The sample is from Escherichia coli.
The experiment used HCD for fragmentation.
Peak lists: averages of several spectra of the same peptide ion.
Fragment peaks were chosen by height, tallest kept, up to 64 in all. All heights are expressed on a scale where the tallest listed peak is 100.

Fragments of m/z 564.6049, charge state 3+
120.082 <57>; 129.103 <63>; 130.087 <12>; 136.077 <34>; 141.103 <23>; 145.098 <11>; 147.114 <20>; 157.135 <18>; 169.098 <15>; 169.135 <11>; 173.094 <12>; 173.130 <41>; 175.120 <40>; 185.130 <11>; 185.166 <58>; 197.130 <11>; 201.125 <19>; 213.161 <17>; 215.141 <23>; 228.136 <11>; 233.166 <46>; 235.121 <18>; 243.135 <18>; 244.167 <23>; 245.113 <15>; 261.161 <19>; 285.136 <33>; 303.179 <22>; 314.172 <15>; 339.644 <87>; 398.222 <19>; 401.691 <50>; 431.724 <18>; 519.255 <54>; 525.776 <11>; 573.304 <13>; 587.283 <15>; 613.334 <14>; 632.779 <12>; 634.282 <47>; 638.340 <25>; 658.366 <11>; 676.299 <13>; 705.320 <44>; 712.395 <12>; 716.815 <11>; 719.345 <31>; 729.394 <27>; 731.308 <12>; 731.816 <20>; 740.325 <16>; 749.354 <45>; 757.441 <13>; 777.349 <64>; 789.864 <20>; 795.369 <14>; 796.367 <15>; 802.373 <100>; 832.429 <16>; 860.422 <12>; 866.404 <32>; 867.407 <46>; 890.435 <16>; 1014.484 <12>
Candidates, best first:
* IVQSPDVIPADSEAGR with a potassium ion in place of a proton (+37.956 Da) (unlocalised) [99%]
Protein: Protein YdgH (ydgH, P76177)
Location: 181-196
Protein's organism: Escherichia coli
Fragment assignments:
120.082 <57> [none]; 129.103 <63> [none]; 130.087 <12> [none]; 136.077 <34> [none]; 141.103 <23> [none]; 145.098 <11> [none]; 147.114 <20> [none]; 157.135 <18> [none]; 169.098 <15> [none]; 169.135 <11> [none]; 173.094 <12> [none]; 173.130 <41> [none]; 175.120 <40> [y1]; 185.130 <11> [none]; 185.166 <58> [a2]; 197.130 <11> [none]; 201.125 <19> [none]; 213.161 <17> [b2]; 215.141 <23> [none]; 228.136 <11> [none]; 233.166 <46> [none]; 235.121 <18> [none]; 243.135 <18> [none]; 244.167 <23> [none]; 245.113 <15> [none]; 261.161 <19> [none]; 285.136 <33> [none]; 303.179 <22> [y3]; 314.172 <15> [none]; 339.644 <87> [none]; 398.222 <19> [none]; 401.691 <50> [y8(2+)]; 431.724 <18> [none]; 519.255 <54> [y5]; 525.776 <11> [none]; 573.304 <13> [none]; 587.283 <15> [none]; 613.334 <14> [none]; 632.779 <12> [y12(2+)]; 634.282 <47> [y6]; 638.340 <25> [none]; 658.366 <11> [none]; 676.299 <13> [y13(2+)]; 705.320 <44> [y7]; 712.395 <12> [none]; 716.815 <11> [none]; 719.345 <31> [none]; 729.394 <27> [none]; 731.308 <12> [none]; 731.816 <20> [y14-NH3(2+)]; 740.325 <16> [y14(2+)]; 749.354 <45> [a7]; 757.441 <13> [none]; 777.349 <64> [b7]; 789.864 <20> [y15(2+)]; 795.369 <14> [none]; 796.367 <15> [none]; 802.373 <100> [y8]; 832.429 <16> [none]; 860.422 <12> [none]; 866.404 <32> [none]; 867.407 <46> [none]; 890.435 <16> [b8]; 1014.484 <12> [none]